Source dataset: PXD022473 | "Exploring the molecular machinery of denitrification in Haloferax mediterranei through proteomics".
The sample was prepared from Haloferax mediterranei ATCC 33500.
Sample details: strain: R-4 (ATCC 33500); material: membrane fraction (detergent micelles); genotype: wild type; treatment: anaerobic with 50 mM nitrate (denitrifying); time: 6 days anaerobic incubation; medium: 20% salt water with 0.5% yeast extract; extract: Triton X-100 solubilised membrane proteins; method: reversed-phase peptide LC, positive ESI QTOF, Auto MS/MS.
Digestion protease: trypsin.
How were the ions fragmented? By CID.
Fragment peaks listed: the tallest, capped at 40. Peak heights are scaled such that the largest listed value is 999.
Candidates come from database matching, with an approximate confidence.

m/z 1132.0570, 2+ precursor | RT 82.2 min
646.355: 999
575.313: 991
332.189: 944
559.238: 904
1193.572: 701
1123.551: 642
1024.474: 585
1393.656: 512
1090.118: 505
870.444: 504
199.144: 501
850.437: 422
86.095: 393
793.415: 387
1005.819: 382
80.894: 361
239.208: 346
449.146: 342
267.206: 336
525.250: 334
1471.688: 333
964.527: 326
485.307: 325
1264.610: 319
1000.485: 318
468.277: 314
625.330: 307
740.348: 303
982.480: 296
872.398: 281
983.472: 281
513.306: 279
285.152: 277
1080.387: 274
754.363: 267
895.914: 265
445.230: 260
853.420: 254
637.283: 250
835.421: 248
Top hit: VVSNLEDIEADDLGFAGSVGQK (90%)
PTMs: none
Formula: C97H155N25O37
Backbone bonds with an ion: 10 of 21
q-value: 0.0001
Matched peaks:
mz,ion
86.10,imm. L/I
199.14,b2
285.15,internal VGQ
332.19,y3
485.31,a5
513.31,b5
575.31,y6
625.33,b6-NH3
646.36,y7
740.35,b7-NH3
793.42,y8
850.44,y9
853.42,b8-NH3
870.44,b8
982.48,b9-NH3
1024.47,y20-NH3 2+
1123.55,precursor-NH3 2+
1193.57,y12
1264.61,y13
1393.66,y14